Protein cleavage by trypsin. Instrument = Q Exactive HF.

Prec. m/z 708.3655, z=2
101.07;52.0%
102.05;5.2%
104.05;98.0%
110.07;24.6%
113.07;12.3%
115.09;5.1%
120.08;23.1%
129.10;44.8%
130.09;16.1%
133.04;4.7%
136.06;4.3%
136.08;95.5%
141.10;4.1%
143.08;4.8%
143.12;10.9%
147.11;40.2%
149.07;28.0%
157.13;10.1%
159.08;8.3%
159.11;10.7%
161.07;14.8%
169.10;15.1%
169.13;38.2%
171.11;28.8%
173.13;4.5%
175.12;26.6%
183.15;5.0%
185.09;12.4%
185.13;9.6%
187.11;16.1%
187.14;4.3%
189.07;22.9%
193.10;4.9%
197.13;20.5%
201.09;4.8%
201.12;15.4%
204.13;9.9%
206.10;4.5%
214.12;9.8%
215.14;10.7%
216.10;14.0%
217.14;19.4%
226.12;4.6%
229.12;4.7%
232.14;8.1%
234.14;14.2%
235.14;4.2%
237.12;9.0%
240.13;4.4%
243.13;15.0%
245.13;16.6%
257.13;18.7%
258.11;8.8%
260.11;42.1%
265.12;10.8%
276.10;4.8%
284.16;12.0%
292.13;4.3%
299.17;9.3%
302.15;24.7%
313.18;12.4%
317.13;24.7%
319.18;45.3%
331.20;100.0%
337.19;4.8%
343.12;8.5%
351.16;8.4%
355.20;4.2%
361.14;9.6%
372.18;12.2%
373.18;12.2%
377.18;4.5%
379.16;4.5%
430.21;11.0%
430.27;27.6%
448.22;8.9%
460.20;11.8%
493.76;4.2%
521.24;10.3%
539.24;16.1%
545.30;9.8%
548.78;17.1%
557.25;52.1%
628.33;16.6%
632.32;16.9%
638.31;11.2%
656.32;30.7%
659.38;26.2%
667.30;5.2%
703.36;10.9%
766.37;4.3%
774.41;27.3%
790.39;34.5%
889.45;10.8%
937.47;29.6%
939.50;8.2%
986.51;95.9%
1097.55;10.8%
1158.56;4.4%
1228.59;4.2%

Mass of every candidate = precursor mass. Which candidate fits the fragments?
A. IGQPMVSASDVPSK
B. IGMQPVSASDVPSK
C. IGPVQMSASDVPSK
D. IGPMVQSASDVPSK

Choose B, IGMQPVSASDVPSK. Count of matched b and y ions: 11 for A, 14 for B, 9 for C and 9 for D.

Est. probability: 0.99
Fragment matches:
* 147.11 = y1
* 234.14 = y2
* 331.20 = y3
* 430.27 = y4
* 545.30 = y5
* 632.32 = y6
* 703.36 = y7
* 790.39 = y8
* 889.45 = y9
* 986.51 = y10
* 493.76 = y10(2+)
* 171.11 = b2
* 302.15 = b3
* 430.21 = b4
* 129.10 = y1-H2O
* 130.09 = y1-NH3
* 313.18 = y3-H2O
* 1097.55 = y11-NH3
* 548.78 = y11-H2O(2+)
* 1228.59 = y12-NH3
* 143.12 = a2
* 284.16 = internal PVS
* 317.13 = internal GMQ
* 355.20 = internal PVSA
* 557.25 = internal PVSASD
* 101.07 = immonium Q
* 104.05 = immonium M